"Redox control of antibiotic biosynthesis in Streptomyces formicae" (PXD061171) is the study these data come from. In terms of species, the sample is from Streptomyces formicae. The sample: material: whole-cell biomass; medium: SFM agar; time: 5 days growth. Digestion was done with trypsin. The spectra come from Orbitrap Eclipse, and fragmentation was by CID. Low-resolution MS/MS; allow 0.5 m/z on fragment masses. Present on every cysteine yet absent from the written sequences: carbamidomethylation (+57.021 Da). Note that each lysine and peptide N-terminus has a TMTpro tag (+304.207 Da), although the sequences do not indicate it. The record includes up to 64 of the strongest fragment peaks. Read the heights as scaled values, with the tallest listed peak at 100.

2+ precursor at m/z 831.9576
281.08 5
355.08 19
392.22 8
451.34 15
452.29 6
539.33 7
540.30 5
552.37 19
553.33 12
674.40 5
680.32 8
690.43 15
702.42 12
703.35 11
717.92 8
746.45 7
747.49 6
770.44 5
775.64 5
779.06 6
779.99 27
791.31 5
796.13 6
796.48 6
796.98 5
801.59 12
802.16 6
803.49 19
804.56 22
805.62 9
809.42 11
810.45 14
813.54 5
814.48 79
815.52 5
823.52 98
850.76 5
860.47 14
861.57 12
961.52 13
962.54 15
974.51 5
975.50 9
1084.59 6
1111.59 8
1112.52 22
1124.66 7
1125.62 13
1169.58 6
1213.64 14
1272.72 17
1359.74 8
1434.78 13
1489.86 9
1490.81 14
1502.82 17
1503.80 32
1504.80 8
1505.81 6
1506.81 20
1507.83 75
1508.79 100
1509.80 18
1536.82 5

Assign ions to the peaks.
{"451.34": "y_1", "552.37": "y_2", "746.45": "y_4", "961.52": "y_7", "1124.66": "y_8", "392.22": "b_1", "539.33": "b_2", "702.42": "b_3", "974.51": "b_7", "1111.59": "b_8", "674.40": "a_3", "803.49": "b_4 or y_5", "860.47": "y_6 or b_5", "452.29": "y_1 iso1"}

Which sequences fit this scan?
#1 SFYTGGGHTK (prob. 99%)

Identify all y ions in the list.
y1, y2, y4, y7 and y8.